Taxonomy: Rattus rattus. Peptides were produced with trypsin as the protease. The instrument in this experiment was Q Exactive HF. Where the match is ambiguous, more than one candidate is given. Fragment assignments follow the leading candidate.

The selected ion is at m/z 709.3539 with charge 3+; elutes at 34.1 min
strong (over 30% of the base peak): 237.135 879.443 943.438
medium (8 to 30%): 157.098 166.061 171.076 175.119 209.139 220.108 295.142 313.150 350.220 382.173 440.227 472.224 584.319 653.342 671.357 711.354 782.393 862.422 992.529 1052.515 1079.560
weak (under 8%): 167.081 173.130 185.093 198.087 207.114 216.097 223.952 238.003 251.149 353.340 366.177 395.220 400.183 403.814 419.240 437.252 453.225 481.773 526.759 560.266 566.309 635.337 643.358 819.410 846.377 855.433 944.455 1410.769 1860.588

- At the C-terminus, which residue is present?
  R, that is, arginine.

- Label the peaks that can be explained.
  y1 +R at 175.119; y4 +THM(+15.99) at 560.266; y7 +ASQ at 846.377; y8 +P at 943.438; y8²⁺ at 472.224; b2 +VH at 237.135; b3 +L at 350.220; b4 +S at 437.252; b5 +F at 584.319; b6 +S at 671.357; b8 +PS at 855.433; y7-CH4SO at 782.393; y8-CH4SO at 879.443; y8-CH4SO²⁺ at 440.227; y9-CH4SO at 992.529; y10-CH4SO at 1079.560; b4-H2O at 419.240; b5-H2O at 566.309; b6-H2O at 653.342; b10-H2O at 1052.515; b10-H2O²⁺ at 526.759; b14-NH3²⁺ at 711.354; a2 at 209.139; a6 at 643.358; int. SP-CO at 157.098; int. SP-H2O at 167.081; int. SP at 185.093; int. SQ-H2O at 198.087; int. SQ at 216.097; int. HL at 251.149; int. PSQ-H2O at 295.142; int. PSQ at 313.150; int. SPSQ at 400.183

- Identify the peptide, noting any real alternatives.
  #1 VHLSFSPSQSLPASQTHM(+15.99)R (98%)